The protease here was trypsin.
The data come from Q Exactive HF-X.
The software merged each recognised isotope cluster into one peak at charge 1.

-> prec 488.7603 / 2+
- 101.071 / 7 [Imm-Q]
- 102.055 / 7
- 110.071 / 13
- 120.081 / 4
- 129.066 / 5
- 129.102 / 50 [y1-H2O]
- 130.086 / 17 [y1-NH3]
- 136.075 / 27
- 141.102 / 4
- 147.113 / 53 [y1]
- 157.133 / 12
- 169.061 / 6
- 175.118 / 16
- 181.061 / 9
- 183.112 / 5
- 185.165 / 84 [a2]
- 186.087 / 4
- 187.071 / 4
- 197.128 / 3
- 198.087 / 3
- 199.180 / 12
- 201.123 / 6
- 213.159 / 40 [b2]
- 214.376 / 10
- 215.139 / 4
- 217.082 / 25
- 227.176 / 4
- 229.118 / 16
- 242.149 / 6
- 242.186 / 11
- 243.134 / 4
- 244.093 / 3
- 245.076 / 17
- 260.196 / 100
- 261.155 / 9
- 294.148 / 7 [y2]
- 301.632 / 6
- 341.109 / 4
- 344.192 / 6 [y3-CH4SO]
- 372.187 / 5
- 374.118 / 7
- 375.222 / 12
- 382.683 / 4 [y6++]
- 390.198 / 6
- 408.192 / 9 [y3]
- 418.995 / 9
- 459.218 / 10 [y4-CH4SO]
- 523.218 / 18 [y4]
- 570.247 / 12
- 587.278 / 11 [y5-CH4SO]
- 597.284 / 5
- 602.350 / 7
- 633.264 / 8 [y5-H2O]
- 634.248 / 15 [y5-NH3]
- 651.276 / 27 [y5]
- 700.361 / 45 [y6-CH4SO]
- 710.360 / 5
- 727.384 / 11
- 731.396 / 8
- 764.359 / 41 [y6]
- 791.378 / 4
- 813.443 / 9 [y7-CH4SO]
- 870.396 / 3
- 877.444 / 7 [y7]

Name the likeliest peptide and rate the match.
  VLIQDNM[+15.9949]K, probability 0.99

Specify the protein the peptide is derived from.
Apolipoprotein A-IV (apoa4.S, Q6P7H6), residues 60 to 67; the same sequence is also encoded elsewhere (other genes: 1).

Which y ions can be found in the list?
y1, y2, y3, y4, y5, y6 and y7.

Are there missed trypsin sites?
Count: 0.